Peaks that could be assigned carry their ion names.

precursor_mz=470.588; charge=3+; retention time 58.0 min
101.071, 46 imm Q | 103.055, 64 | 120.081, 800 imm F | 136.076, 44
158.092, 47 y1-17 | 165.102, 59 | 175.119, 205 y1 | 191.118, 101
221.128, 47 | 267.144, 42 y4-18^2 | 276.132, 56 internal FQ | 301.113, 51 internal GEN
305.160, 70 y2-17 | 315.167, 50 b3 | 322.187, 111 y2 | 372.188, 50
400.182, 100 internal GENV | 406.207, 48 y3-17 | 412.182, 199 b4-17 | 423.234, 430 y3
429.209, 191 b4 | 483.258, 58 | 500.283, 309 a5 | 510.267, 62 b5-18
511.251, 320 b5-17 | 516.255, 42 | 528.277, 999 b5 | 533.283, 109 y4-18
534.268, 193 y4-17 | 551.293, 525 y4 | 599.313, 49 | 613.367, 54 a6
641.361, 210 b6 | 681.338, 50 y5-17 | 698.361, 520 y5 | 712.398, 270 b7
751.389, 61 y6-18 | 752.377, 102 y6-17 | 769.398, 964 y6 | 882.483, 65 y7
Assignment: KGENVIAFQTFR (confident)
Mods: none; Formula: C64H100N18O18; Share of listed intensity explained: 93%; Bonds covered: 9 of 11; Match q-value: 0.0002; Protein match: Beta-galactosidase (PBR_1723, D8DW02); Location: 208-219; Precursor neutral mass: 1408.742 Da; Stretches of unproven order: K1-E3

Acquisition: Species: Segatella baroniae B14. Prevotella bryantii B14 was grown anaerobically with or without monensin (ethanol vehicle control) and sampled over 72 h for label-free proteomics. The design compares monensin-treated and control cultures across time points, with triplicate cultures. Peptides were produced with trypsin as the protease. Recorded with HCD fragmentation (instrument: Q Exactive HF).